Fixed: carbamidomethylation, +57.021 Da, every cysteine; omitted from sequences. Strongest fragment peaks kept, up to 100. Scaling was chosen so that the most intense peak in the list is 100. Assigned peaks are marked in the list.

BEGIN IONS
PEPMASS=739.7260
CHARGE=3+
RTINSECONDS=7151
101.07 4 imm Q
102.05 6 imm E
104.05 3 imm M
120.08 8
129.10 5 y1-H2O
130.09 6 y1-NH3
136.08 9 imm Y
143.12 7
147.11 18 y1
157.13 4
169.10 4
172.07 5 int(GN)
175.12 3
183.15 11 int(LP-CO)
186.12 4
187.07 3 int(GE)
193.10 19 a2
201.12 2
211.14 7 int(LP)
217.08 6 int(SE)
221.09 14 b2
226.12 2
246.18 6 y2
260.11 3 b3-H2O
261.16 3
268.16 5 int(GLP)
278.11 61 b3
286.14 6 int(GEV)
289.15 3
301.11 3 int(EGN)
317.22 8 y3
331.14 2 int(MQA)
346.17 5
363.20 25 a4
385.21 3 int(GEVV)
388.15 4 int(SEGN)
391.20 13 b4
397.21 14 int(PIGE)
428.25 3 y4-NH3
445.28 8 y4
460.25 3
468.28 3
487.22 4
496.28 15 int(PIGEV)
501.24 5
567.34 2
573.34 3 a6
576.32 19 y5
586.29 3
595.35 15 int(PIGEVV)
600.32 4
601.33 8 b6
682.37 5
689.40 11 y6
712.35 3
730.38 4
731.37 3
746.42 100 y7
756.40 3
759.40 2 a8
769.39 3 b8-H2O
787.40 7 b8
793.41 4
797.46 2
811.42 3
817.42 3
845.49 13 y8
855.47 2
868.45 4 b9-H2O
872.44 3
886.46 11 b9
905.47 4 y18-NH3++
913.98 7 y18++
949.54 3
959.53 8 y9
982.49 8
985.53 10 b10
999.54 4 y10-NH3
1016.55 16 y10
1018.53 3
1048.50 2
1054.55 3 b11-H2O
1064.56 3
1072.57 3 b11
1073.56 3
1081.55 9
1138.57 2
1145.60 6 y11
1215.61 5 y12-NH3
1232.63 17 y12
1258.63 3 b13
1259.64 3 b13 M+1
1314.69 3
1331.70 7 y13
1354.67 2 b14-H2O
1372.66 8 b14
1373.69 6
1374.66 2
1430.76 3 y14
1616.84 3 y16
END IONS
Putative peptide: GYGLPIGEVVSEGNVGLMQAVK
Confidence in the match: 99%
Modifications: none
Calculated mass: 2216.1511 Da
Precursor error: +2.3 ppm
Explained intensity: 80%
Measured neutral mass: 2216.156 Da

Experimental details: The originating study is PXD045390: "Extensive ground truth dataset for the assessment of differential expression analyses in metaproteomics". FASP (pure cultures, matrix 1) or S-Trap (matrices 2, 3) lysis and tryptic digestion, C18 desalting; peptides mixed at defined ratios; 1 µg on 75 cm C18 nanoLC, 140 min gradient, Orbitrap Exploris 480 DDA top15. Protease for the digest: trypsin. Fragmentation was carried out by HCD, with Orbitrap Exploris 480 as the instrument.